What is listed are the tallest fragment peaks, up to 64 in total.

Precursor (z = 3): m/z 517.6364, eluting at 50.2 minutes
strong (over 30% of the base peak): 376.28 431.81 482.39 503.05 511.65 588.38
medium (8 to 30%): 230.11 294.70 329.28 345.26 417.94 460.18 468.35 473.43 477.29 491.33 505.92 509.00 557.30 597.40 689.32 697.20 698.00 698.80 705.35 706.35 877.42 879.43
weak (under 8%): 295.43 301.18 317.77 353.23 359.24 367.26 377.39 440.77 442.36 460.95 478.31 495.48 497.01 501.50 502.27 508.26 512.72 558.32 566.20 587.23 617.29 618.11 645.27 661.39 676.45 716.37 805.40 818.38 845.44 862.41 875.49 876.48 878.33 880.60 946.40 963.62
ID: [+229.1629]-RFTVETPDK[+229.1629] (99%)
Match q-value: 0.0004
Source protein: Thyroxine-binding globulin (SERPINA7, P05543)
Protein positions: 56-64
Precursor neutral mass: 1549.887 Da
Order taken from the database: R1-V4
Peaks accounted for:
294.70 → y3²⁺
345.26 → y4²⁺
367.26 → b4²⁺
376.28 → y1
377.39 → y1+i
431.81 → b5²⁺
473.43 → b6-H2O²⁺ or y2-H2O
482.39 → b6²⁺
491.33 → y2
511.65 → prec-H2O³⁺
588.38 → y3
689.32 → y4
818.38 → y5
862.41 → b5
963.62 → b6

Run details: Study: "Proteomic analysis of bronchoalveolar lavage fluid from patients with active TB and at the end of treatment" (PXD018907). The specimen is from Homo sapiens. Exploratory study of the host proteome in bronchoalveolar lavage fluid supernatant from tuberculosis patients, comparing active pretreatment TB cases with clinically cured patients at the end of standard 6-month therapy (one of whom later relapsed). All ten patient samples were multiplexed in a single TMT 10-plex set and fractionated into 10 fractions before LC-MS. The sample: material: bronchoalveolar lavage fluid supernatant; mixed groups: active TB pretreatment and end of treatment in one TMT set; extract: albumin and IgG depleted, C18 StageTip fractionated peptides; fraction: fraction 5. Digested with trypsin. Instrument = Orbitrap Fusion Lumos; fragmentation = CID. Fragment tolerance: 0.5 m/z.